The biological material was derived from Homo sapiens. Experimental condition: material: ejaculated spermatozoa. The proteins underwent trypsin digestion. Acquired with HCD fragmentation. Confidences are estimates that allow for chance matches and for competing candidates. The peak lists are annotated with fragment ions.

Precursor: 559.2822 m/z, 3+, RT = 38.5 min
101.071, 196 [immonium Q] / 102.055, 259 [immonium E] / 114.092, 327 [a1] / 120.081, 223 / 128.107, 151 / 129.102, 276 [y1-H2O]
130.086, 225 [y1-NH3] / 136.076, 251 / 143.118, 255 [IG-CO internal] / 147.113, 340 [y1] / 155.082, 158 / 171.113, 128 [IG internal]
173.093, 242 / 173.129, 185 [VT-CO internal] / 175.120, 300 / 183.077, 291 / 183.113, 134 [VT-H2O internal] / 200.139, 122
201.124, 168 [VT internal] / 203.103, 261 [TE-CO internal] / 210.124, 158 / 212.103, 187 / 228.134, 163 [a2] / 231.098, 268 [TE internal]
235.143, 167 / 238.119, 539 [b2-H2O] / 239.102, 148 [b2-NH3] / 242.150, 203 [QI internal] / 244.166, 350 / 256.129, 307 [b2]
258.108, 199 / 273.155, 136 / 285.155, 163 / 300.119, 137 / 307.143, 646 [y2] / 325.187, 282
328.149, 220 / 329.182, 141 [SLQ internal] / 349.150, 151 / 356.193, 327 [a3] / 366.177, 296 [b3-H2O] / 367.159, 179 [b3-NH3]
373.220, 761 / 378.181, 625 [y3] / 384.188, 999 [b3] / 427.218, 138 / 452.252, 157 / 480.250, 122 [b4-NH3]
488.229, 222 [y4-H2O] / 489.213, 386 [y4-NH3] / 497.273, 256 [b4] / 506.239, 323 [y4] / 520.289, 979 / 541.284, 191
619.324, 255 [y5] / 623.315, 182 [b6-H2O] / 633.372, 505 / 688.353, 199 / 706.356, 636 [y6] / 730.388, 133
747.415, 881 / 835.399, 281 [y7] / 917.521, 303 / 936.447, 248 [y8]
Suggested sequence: [Acetyl]-VNQIGSVTESLQAC[Carbamidomethyl]K, 0.70 / [Acetyl]-VNQIGSVTESIQAC[Carbamidomethyl]K, 0.30
I/L variants: identical fragment masses.
Measured neutral mass: 1674.825 Da